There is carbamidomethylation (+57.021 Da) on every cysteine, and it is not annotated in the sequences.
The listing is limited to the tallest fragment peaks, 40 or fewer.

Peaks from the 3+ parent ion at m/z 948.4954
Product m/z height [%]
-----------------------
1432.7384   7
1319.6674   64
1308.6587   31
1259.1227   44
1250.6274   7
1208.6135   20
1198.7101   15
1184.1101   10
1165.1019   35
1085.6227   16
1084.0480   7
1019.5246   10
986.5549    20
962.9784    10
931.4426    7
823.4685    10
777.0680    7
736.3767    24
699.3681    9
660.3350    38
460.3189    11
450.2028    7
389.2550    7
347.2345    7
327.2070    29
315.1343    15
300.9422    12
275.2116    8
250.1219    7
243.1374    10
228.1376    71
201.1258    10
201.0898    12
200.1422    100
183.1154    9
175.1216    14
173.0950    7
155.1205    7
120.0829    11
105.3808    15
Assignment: NIVTSPLNYNNNRYEIDFTDLSLK (highly likely, 90%)
Modified residues: none
Theoretical neutral mass: 2842.4137 Da
Bonds covered: 7 of 23
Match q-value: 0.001
Protein match: cysteine-S-conjugate beta-lyase (CNY62_07520, A0A1D2L589)
Protein positions: 132-155
Taxon: Brochothrix thermosphacta
Measured neutral mass: 2842.464 Da
Interpreted peaks:
y3 347.23
y4 460.32
y7 823.47
y19++ 1165.10
y20++ 1208.61
y21++ 1259.12
y22++ 1308.66
b2 228.14
b3 327.21
y21-NH3++ 1250.63
a2 200.14
internal VT-H2O 183.12
internal VT 201.13
internal EI 243.14
Imm-F 120.08

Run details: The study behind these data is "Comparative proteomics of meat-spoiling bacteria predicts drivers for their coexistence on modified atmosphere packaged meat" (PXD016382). Digestion protease: trypsin. Acquisition details: instrument Q Exactive HF-X, fragmentation HCD.